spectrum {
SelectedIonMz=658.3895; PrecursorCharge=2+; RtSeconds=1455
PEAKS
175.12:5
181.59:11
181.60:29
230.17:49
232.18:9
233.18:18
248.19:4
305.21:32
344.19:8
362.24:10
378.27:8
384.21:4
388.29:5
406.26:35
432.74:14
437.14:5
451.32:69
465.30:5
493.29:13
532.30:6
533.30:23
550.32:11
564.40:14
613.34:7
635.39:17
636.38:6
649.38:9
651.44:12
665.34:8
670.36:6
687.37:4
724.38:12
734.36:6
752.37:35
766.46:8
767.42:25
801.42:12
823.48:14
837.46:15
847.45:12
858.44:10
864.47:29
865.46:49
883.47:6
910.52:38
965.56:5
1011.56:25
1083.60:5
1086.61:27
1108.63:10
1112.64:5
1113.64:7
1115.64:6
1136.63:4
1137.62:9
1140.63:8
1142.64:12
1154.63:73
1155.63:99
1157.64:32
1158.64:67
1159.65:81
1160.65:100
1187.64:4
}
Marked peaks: y(1) = 451.32, y(2) = 564.40, y(3) = 651.44, y(4) = 766.46, y(5) = 823.48, y(6) = 910.52, b(1) = 406.26, b(2) = 493.29, b(3) = 550.32, b(4) = 665.34, b(5) = 752.37, b(6) = 865.46, b(5)-H2O = 734.36, b(6)-H2O = 847.45, a(1) = 378.27, a(2) = 465.30, a(5) = 724.38, a(6) = 837.46, parent-H2O++ = 649.38, cleaved tag = 305.21
Peptide call: (tmtpro)-TSGS(fo)SIK(tmtpro) [0.90]
Formula: C44[13C]14H100N10[15N]4O19; Monoisotopic mass: 1314.7640 Da; Mass error: +0.3 ppm; Matched intensity: 31%; Cleavages seen: 6 of 6

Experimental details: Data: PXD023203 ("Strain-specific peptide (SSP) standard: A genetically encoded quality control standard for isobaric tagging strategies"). Sample from Mus musculus. Sample conditions: material: liver; mixed channels: liver from 8 mouse strains (129S1/SvImJ, A/J, C57BL/6J, CAST/EiJ, NOD/ShiLtJ, NZO/HlLtJ, PWK/PhJ, WSB/EiJ). The proteins underwent trypsin digestion. MS instrument: Orbitrap Eclipse | fragmentation: HCD.